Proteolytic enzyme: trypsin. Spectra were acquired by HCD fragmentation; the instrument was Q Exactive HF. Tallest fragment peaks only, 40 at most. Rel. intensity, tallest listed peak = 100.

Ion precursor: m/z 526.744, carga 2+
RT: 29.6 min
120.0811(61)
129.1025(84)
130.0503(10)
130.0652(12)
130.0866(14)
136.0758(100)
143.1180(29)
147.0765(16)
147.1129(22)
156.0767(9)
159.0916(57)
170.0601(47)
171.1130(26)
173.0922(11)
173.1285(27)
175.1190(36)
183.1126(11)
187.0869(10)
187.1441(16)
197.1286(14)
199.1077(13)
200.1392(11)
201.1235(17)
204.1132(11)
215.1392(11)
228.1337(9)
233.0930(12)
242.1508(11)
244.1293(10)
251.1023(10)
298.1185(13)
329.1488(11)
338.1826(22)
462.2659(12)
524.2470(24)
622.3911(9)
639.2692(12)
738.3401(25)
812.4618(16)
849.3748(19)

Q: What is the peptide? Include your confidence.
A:
1) WQVDGEYR: 99%

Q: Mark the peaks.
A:
175.1190 y1
338.1826 y2
524.2470 y4
639.2692 y5
738.3401 y6
849.3748 y7-17
298.1185 b2-17
136.0758 imm Y
159.0916 imm W

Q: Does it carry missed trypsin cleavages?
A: None.

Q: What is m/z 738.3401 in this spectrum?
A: Peak at m/z 738.3401, assigned y6: the last 6 residues (VDGEYR), charge 1+.